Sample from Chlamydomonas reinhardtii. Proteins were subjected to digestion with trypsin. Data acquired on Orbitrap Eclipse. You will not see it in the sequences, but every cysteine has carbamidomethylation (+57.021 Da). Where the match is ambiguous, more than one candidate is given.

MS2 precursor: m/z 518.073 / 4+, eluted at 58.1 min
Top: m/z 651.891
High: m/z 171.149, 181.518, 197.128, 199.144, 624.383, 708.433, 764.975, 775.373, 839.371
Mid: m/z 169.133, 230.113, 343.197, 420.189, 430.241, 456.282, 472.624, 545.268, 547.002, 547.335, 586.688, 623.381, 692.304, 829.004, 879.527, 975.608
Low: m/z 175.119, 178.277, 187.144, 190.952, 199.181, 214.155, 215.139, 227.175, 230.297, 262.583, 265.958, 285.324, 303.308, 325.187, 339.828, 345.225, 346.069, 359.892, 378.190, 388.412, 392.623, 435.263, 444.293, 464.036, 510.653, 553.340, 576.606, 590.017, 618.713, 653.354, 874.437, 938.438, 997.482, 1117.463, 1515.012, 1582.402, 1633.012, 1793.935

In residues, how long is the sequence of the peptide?
20 residues long.

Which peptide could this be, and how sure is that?
VVLTQLLGGGRPLLAHVVAR, near certain

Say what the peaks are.
171.149: a2+, 175.119: y1+, 187.144: int(LT-CO), 197.128: int(LT-H2O), 199.144: b2+, 199.181: int(LL-CO), 215.139: int(LT), 227.175: int(LL), 230.113: int(TQ), 325.187: int(LTQ-H2O), 343.197: int(LTQ), 345.225: y3+, 444.293: y4+, 456.282: int(LTQL), 472.624: y14+++, 586.688: y17+++, 623.381: y12++, 624.383: y18+++, 651.891: y13++, 708.433: y14++, 764.975: y15++, 829.004: y16++, 879.527: y17++, 975.608: y9+

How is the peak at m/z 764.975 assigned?
m/z 764.975 is identified as y15++, representing the last 15 residues (LLGGGRPLLAHVVAR), charge 2+.

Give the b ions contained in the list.
b2.